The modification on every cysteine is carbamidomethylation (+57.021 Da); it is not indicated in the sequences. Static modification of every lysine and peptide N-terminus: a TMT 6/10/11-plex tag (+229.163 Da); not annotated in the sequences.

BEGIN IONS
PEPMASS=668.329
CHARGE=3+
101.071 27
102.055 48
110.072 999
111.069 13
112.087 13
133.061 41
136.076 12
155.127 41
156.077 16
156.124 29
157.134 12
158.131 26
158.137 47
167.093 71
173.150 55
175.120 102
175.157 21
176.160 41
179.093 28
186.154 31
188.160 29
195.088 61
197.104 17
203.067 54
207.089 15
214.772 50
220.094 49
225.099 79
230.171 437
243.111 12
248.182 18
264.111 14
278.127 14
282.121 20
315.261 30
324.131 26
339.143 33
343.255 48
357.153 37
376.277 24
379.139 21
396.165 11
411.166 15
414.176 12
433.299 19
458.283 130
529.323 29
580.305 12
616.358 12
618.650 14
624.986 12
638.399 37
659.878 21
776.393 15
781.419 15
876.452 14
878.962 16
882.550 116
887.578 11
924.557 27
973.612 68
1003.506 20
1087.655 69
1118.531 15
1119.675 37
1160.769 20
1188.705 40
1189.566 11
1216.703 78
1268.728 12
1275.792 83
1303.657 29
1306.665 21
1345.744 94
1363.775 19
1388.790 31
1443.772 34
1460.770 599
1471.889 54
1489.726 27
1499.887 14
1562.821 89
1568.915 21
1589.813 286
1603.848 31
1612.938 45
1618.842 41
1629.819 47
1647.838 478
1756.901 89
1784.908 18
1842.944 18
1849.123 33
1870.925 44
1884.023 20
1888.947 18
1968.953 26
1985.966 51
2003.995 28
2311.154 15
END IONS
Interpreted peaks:
imm. E: 102.055
imm. H: 110.072
y1: 133.061
internal GH-CO: 167.093
internal GH: 195.088
internal HS-CO: 197.104
y2-NH3: 203.067
internal HS-H2O: 207.089
y2: 220.094
internal HS: 225.099
whole tag: 230.171
internal GHS-H2O: 264.111
internal GHS: 282.121
a1: 315.261
internal EGH: 324.131
y3-H2O: 339.143
b1: 343.255
y3: 357.153
y4-H2O: 396.165
internal EGHS: 411.166
y4: 414.176
b2: 458.283
b3: 529.323
b4: 616.358
b5: 973.612
b6: 1087.655
a7: 1188.705
b7: 1216.703
b8: 1345.744
b9: 1460.770
b10: 1589.813
b11-NH3: 1629.819
b13: 1870.925
Call: IDASKNEEDEGHSN
Confidence: 0.99
Modifications: only the fixed ones | Calculated mass: 2001.9645 Da | Cleavages seen: 13 of 13 | From protein: Heterogeneous nuclear ribonucleoprotein D0 (HNRNPD, Q14103) | Precursor neutral mass: 2001.965 Da | Specificity: one end was not made by the enzyme | Residues the ladder does not order: none

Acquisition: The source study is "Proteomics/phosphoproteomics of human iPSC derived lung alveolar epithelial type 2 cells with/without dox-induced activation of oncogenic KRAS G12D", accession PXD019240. Source organism: Homo sapiens. Experimental condition: strain: iPSC line with NKX2-1 GFP and SFTPC tdTomato reporters; material: iPSC-derived alveolar epithelial type 2 cells; genotype: doxycycline-inducible KRAS G12D in AAVS1; extract: whole proteome; tmt mix: doxycycline vs vehicle. Peptides were produced with trypsin as the protease. Instrument for these spectra: Q Exactive HF-X. Charge deconvolution was applied to those fragments whose charge was readable.